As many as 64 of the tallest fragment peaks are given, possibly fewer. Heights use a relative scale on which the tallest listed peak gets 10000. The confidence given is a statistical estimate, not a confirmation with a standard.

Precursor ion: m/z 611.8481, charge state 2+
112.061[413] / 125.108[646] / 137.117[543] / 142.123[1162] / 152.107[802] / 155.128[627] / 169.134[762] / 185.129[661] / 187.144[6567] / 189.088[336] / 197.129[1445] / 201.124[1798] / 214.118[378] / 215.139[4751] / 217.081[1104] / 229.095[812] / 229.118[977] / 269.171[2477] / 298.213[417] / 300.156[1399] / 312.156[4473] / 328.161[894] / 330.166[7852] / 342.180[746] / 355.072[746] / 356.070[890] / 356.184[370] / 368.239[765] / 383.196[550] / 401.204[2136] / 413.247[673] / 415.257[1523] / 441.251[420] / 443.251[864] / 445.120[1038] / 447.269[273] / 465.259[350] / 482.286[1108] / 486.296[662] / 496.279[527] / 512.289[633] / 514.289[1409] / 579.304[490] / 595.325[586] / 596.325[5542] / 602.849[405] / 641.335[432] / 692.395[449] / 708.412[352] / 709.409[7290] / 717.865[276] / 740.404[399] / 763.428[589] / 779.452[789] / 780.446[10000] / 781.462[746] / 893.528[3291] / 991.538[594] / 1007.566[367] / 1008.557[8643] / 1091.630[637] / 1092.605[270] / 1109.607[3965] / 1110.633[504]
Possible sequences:
1) LTDLAINNVNK[+8.0142]: tentative, 50%
2) LTDLALNNVNK[+8.0142]: tentative, 50%
The I/L forms fit the peaks equally well.
Assignments, taking the likeliest candidate:
137.117 → y1-H2O
155.128 → y1
185.129 → internal LA
187.144 → a2
189.088 → internal TD-CO
197.129 → b2-H2O
201.124 → internal DL-CO
214.118 → internal NV
215.139 → b2
217.081 → internal TD
229.095 → internal NN
229.118 → internal DL
269.171 → y2
298.213 → internal LAI
300.156 → internal DLA
312.156 → b3-H2O
328.161 → internal NNV
330.166 → b3
342.180 → internal INN
368.239 → y3
401.204 → internal TDLA
413.247 → internal DLAI
415.257 → a4
441.251 → internal INNV
443.251 → b4
447.269 → y8 2+
465.259 → y4-NH3
482.286 → y4
486.296 → a5
496.279 → b5-H2O
514.289 → b5
579.304 → y5-NH3
596.325 → y5
602.849 → prec-H2O 2+
709.409 → y6
780.446 → y7
781.462 → y7 13C
893.528 → y8
991.538 → y9-NH3
1008.557 → y9
1109.607 → y10

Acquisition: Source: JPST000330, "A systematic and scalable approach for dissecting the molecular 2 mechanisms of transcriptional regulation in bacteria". The sample under study is from Escherichia coli. Proteolysis was carried out with trypsin. Instrument: LTQ Orbitrap Elite; fragmentation: HCD.